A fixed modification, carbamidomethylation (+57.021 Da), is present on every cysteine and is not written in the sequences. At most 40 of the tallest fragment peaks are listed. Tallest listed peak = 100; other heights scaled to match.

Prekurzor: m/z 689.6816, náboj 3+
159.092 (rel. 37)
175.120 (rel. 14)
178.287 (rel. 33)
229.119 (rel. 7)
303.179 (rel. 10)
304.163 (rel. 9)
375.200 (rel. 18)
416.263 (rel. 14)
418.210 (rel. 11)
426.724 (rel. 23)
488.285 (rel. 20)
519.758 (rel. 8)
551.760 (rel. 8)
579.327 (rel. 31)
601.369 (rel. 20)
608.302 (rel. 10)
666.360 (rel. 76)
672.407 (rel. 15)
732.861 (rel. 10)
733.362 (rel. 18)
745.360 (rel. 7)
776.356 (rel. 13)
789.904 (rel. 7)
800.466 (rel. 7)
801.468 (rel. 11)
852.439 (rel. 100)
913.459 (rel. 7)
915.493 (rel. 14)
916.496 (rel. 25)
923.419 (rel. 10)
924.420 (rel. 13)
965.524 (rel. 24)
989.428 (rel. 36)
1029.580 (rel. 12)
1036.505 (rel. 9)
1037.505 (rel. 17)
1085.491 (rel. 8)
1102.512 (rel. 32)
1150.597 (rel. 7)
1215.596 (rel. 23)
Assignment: LMDNSLAEDLLWSYLQR 0.99
Monoisotopic mass: 2066.0143 Da
Precursor mass error: +4.2 ppm
Matched intensity: 60%
Bonds covered: 10 of 16
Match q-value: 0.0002
Residues the ladder does not order: L1-M2, D3-A7, E8-D9
Explained peaks: y1 +R 175.120 | y2 +Q 303.179 | y3 +L 416.263 | y4 +Y 579.327 | y5 +S 666.360 | y6 +W 852.439 | y6^2+ 426.724 | y7 +L 965.524 | y15^3+ 608.302 | b7 745.360 | b9 +ED 989.428 | b10 +L 1102.512 | b11 +L 1215.596 | y6-NH3^2+ 418.210 | b10-NH3 1085.491 | internal DL 229.119 | Imm-W 159.092

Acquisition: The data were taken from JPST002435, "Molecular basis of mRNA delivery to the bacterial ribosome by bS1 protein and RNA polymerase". Biological source: Escherichia coli. Sample details: fraction: peptide SEC fraction 9. Proteins were proteolysed with trypsin. The mass spectrometer used was Orbitrap Fusion Lumos, with HCD as the fragmentation method.